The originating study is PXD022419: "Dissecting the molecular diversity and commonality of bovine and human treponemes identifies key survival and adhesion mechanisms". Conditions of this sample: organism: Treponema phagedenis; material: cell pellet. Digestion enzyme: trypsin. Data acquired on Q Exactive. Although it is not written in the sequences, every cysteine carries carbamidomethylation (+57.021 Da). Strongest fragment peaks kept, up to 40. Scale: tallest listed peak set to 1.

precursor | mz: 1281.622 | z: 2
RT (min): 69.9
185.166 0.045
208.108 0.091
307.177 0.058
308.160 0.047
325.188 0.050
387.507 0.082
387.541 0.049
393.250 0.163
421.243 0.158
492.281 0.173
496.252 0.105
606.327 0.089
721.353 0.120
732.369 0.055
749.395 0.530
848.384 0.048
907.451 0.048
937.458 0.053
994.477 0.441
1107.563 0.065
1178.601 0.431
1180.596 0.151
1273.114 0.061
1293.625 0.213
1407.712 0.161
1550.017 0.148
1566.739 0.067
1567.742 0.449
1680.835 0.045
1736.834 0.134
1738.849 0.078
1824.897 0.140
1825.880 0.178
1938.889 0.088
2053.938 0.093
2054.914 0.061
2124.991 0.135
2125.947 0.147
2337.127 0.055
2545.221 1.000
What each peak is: 208.108 -> b2-H2O; 307.177 -> b3-H2O; 308.160 -> b3-NH3; 325.188 -> b3; 421.243 -> b4-NH3; 492.281 -> b5-NH3; 496.252 -> y4; 606.327 -> b6-H2O; 721.353 -> b7-H2O; 732.369 -> y7-NH3; 749.395 -> y7; 937.458 -> y9; 994.477 -> y10; 1107.563 -> y11; 1178.601 -> y12; 1273.114 -> p-NH3++; 1293.625 -> y13; 1566.739 -> y15; 1736.834 -> y17; 1938.889 -> y19; 2053.938 -> y20; 2124.991 -> y21; 2337.127 -> y23
Peptide call: QPVIADDSGICIDALGGMPGVYSAR - 0.99
Modifications: only the fixed ones
Molecular formula: C109H176N30O37S2
Calculated monoisotopic mass: 2561.2254 Da
Intensity explained: 53%
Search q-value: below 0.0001
Order not shown by the fragments: Q1-P2, D7-S8, G9-I10, C11-I12, G17-M18, P19-V21, Y22-R25